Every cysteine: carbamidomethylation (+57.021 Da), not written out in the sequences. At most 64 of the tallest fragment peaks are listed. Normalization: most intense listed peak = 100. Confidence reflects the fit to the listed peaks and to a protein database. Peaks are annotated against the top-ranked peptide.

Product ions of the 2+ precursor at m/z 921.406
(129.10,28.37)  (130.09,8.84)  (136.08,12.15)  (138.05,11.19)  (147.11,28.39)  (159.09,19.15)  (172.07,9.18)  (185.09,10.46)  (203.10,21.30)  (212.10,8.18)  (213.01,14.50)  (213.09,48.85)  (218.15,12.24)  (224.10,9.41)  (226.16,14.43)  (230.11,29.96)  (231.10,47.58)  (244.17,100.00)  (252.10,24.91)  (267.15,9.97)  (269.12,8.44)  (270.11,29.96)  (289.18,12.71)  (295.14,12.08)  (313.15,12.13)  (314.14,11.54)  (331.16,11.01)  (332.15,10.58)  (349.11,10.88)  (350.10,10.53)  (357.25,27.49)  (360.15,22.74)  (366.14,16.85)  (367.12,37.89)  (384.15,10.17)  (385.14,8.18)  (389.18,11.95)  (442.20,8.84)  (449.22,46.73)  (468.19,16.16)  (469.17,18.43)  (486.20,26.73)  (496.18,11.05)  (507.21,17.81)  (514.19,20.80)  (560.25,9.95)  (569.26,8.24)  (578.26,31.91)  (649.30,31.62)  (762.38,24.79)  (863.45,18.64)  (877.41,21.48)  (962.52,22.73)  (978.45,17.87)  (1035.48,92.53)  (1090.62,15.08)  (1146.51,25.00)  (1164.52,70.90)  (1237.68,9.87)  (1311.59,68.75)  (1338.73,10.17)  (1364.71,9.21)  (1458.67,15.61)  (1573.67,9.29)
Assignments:
147.11  y1 +K
218.15  y2 +A
289.18  y3 +A
449.22  y4 +C
578.26  y5 +E
649.30  y6 +A
762.38  y7 +L
877.41  y8 +D
978.45  y9 +T
1035.48  y10 +G
1164.52  y11 +E
1311.59  y12 +F
1458.67  y13 +F
1573.67  y14 +D
172.07  b2 +NG
269.12  b3 +P
384.15  b4 +D
129.10  y1-H2O
130.09  y1-NH3
560.25  y5-H2O
1146.51  y11-H2O
252.10  b3-NH3
366.14  b4-H2O
367.12  b4-NH3
514.19  b5-NH3
185.09  int. PD-CO
213.09  int. PD
267.15  int. FF-CO
270.11  int. GPD
295.14  int. FF
360.15  int. PDF
Rank 1: NGPDFFEGTDLAECAAK (prob. 0.99)
Elemental formula: C79H116N20O29S; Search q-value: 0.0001; Source protein: Carboxypeptidase regulatory-like domain-containing protein (DPMN_005284, A0A9D4MSY7); Residues whose order the peaks leave open: N1-G2

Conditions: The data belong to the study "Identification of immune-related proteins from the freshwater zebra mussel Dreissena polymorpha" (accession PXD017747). The biological material was derived from Dreissena polymorpha. Proteins were subjected to digestion with trypsin. MS used: Q Exactive HF.